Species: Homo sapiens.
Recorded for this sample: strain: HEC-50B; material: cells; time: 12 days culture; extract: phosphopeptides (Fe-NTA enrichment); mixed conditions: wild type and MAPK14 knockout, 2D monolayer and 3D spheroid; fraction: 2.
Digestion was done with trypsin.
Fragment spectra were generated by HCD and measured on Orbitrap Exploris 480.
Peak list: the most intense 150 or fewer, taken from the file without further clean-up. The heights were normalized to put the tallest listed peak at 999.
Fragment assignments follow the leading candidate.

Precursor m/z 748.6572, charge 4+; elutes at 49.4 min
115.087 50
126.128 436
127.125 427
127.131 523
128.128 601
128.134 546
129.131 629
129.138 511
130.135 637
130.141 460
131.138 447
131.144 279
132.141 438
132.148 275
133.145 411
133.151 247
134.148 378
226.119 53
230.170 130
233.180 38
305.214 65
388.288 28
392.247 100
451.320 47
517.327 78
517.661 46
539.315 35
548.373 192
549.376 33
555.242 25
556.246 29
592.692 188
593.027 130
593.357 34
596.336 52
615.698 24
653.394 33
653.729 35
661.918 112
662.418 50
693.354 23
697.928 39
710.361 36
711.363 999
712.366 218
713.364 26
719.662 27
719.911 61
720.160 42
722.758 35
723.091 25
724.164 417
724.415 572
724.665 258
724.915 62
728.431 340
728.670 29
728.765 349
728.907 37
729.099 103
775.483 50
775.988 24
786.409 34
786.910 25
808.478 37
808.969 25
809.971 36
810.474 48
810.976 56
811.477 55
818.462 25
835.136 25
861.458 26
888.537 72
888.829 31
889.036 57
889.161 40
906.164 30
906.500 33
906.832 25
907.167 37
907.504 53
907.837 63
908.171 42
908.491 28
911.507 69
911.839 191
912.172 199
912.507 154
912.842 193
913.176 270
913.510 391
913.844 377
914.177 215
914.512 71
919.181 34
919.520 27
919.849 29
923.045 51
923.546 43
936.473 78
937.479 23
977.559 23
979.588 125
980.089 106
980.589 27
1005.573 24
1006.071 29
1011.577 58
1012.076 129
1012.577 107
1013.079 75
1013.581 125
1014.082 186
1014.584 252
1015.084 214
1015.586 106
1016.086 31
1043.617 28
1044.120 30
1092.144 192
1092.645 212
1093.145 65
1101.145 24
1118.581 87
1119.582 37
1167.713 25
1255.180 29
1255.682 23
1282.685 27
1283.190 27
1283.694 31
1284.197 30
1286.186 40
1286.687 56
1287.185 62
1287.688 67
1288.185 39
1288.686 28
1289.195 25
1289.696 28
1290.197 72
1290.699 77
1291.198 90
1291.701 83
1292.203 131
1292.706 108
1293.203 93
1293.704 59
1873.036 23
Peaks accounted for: b4 711.363 | reporter 130.135 | reporter 129.131 | reporter 128.128 | p-98^4 isotope 724.415 | reporter 128.134 | reporter 127.131 | reporter 129.138 | reporter 130.141 | reporter 131.138 | reporter 132.141 | reporter 126.128 | reporter 127.125 | p-98^4 724.164 | reporter 133.145 | reporter 134.148 | reporter 131.144 | reporter 132.148 | p-98^4 2nd isotope 724.665 | reporter 133.151 | b4 isotope 712.366 | y15-98^2 isotope 1092.645 | y15-98^2 1092.144 | y2 548.373 | y11^3 592.692 | y11^3 isotope 593.027 | y13-98^2 979.588 | y7^2 661.918 | y13-98^2 isotope 980.089 | b1 392.247 | b8-98 1118.581 | b6 936.473 | y9^3 517.327 | y11^2 888.537 | cleaved tag 305.214 | y15-98^2 2nd isotope 1093.145 | p-98^4 3rd isotope 724.915 | y11^2 isotope 889.036 | internal PQ 226.119 | b3 596.336 | y12-98^2 923.045 | y7^2 isotope 662.418 | y9^2 775.483 | y1 451.320 | y9^3 isotope 517.661 | y12-98^2 isotope 923.546 | b8-98 isotope 1119.582 | b2 539.315 | y11^3 2nd isotope 593.357 | b12-98^2 786.409 | y2 isotope 549.376 | y14-98^2 isotope 1044.120 | y14-98^2 1043.617 | y13-98^2 2nd isotope 980.589 | b4 2nd isotope 713.364 | b12-98^2 isotope 786.910 | y9^2 isotope 775.988 | b4-18 693.354 | b6 isotope 937.479
Match: [TMTpro]-SFGDPQLS[Phospho]PEARPSTGK[TMTpro]PK[TMTpro] (firm)
Modifications: a TMTpro tag on the N-terminus, phosphorylation on S8, a TMTpro tag on K17 and a TMTpro tag on K19
Calculated monoisotopic mass: 2990.6048 Da
Precursor error: -1.7 ppm
Intensity explained: 64%
Cleavages seen: 10 of 18
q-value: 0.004
Protein: Supervillin (SVIL, O95425)
Protein's organism: Homo sapiens